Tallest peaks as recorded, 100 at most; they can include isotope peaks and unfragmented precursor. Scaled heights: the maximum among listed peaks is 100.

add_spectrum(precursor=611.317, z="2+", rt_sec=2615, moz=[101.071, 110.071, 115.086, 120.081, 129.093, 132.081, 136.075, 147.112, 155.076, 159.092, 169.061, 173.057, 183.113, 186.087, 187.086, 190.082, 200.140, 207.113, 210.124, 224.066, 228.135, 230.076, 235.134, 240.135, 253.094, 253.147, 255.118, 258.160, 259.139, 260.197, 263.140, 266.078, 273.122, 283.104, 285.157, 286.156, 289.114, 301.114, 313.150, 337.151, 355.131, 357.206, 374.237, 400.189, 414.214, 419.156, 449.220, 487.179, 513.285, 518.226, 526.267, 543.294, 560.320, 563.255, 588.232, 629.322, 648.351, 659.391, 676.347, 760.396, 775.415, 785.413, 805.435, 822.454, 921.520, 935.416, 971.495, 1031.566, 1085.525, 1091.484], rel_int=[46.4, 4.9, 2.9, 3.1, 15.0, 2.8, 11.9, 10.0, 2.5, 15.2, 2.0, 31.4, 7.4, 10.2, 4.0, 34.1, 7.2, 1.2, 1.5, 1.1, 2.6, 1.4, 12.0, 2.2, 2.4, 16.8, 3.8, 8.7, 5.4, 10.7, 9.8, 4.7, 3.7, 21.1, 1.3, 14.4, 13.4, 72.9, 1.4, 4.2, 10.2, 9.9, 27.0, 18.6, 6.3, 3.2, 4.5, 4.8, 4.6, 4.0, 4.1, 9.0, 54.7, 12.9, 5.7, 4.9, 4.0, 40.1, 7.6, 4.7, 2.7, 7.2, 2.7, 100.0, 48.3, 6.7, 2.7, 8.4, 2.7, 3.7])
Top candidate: DGQVYVWNLK
Confidence: 99%
Could also be: none
PTMs: none; Elemental formula: C57H84N14O16; Monoisotopic mass: 1220.6190 Da; Matched intensity: 71%; Bonds covered: 8 of 9; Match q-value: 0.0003; Measured neutral mass: 1220.619 Da; Order not shown by the fragments: D1-G2
Annotated peaks: 147.11 y1 +K; 260.20 y2 +L; 374.24 y3 +N; 560.32 y4 +W; 659.39 y5 +V; 822.45 y6 +Y; 921.52 y7 +V; 173.06 b2 +DG; 301.11 b3 +Q; 400.19 b4 +V; 563.26 b5 +Y; 543.29 y4-NH3; 805.44 y6-NH3; 283.10 b3-H2O; 273.12 a3; 186.09 int GQ; 200.14 int QV-CO; 228.14 int QV; 258.16 int VW-CO; 263.14 int VY; 285.16 int GQV; 286.16 int VW; 414.21 int WNL; 449.22 int YVW; 513.29 int VWNL; 101.07 imm. Q; 136.08 imm. Y; 159.09 imm. W
Likely also present: AANDSFAANWGVMVSHR/3 at m/z 611.62, with 629.32 y5; 785.41 y7; 971.50 y8; 1085.53 y9

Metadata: Digestion: trypsin.